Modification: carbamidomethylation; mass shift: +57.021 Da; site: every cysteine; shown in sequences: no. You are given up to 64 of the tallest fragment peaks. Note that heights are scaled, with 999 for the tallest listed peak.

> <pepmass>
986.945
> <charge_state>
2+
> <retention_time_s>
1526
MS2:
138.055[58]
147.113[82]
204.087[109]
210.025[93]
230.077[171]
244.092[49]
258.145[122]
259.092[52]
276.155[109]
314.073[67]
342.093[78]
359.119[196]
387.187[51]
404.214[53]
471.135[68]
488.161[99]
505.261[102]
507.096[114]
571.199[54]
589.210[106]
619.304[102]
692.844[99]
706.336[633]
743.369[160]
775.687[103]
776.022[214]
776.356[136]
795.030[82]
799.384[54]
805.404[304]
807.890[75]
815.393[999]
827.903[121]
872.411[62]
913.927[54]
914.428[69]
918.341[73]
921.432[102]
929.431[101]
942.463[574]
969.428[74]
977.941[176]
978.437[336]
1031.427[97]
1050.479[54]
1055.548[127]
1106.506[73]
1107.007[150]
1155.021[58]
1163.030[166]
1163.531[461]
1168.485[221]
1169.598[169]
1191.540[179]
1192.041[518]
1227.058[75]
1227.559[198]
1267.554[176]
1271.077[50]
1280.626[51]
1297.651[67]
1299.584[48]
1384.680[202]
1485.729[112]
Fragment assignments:
m/z 147.113: y1
m/z 276.155: y2
m/z 404.214: y3
m/z 505.261: y4
m/z 619.304: y5
m/z 706.336: y6
m/z 805.404: y7
m/z 942.463: y8
m/z 1055.548: y9
m/z 1169.598: y10
m/z 1297.651: y11
m/z 1384.680: y12
m/z 692.844: y12^2
m/z 1485.729: y13
m/z 743.369: y13^2
m/z 807.890: y14^2
m/z 872.411: y15^2
m/z 929.431: y16^2
m/z 230.077: b2
m/z 359.119: b3
m/z 488.161: b4
m/z 589.210: b5
m/z 918.341: b8
m/z 1031.427: b9
m/z 1168.485: b10
m/z 1267.554: b11
m/z 258.145: y2-H2O
m/z 387.187: y3-NH3
m/z 1280.626: y11-NH3
m/z 342.093: b3-NH3
m/z 471.135: b4-NH3
m/z 571.199: b5-H2O
m/z 977.941: precursor-H2O^2
m/z 978.437: precursor-NH3^2
m/z 244.092: int(NE)
m/z 259.092: int(EE)
Proposed sequence: DNEETSQNIHVSNTQEK
P(correct): 99%
Intensity explained: 54%; Cleavages seen: 16 of 16; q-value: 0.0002; Measured neutral mass: 1971.875 Da

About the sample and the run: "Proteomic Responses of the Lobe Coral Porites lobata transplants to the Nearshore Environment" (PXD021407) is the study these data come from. The sample was prepared from Porites lobata. The sample: material: coral fragment; extract: host S9 post-mitochondrial protein fraction, tryptic digest. The sample was digested using trypsin. Acquired on Q Exactive with HCD.